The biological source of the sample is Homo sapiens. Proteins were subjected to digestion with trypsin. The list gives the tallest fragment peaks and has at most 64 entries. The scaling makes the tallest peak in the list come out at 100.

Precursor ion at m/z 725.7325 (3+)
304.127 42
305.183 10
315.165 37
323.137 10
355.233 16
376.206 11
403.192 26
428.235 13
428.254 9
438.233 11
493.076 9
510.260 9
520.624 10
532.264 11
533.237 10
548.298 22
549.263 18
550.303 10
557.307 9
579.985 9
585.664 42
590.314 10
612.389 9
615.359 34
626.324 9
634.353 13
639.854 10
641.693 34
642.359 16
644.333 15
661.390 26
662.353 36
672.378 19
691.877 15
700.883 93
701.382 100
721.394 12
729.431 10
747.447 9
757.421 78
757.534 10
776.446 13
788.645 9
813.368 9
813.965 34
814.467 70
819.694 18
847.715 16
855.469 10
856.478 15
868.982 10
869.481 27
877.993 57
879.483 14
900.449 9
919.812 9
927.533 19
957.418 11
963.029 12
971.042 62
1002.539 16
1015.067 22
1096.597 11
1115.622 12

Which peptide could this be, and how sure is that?
FSSVQLLGDLLFH(cam)ISGVTGK
Conf.: 90%

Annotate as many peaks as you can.
304.127 b(3)-H2O
305.183 y(3)
315.165 int(SVQ)
355.233 int(QLL)
403.192 b(4)-H2O
428.235 y(8)²⁺
428.254 int(SVQL)
548.298 y(6)
549.263 b(5)
634.353 a(6)
644.333 b(6)-H2O
661.390 y(7)
662.353 b(6)
672.378 y(12)²⁺
691.877 y(13)-H2O²⁺
700.883 y(13)²⁺
701.382 y(13)²⁺ 13C
757.421 y(14)²⁺
813.965 y(15)²⁺
855.469 y(8)
868.982 y(16)-H2O²⁺
869.481 y(16)-NH3²⁺
877.993 y(16)²⁺
927.533 y(17)²⁺
971.042 y(18)²⁺
1002.539 y(9)
1115.622 y(10)

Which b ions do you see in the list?
b5 and b6.

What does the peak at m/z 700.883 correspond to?
The ion y(13)²⁺ gives the peak at m/z 700.883; it corresponds to the last 13 residues (GDLLFHISGVTGK), charge 2+.

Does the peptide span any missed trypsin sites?
None present.